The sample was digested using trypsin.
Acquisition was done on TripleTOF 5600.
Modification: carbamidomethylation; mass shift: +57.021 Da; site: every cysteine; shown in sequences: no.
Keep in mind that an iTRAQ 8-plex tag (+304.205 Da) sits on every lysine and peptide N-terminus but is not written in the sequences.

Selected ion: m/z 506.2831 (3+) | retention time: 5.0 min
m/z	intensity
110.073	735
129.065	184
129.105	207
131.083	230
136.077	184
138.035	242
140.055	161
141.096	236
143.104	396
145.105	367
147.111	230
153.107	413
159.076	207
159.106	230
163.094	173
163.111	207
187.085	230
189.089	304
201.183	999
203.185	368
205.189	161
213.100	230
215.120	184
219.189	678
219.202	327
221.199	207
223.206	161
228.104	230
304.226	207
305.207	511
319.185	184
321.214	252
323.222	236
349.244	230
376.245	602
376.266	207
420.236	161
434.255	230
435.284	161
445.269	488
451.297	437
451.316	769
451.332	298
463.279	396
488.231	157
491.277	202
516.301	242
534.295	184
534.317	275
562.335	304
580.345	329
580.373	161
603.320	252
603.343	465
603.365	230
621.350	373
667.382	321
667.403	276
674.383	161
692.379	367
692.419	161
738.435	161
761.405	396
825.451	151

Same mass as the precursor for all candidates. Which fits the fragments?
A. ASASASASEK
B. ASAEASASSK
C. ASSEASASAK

ASASASASEK, candidate A.

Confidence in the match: 99%
Fragment assignments: y_1 (451.316); b_1 (376.245); b_2-H2O (445.269); b_4-H2O (603.343); b_2 (463.279); b_6-H2O (761.405); b_4 (621.350); b_5 (692.379); y_3 (667.403); b_3 (534.317); b_3-H2O (516.301); a_2 (435.284); y_4 (738.435); b_5-H2O (674.383); y_5 (825.451)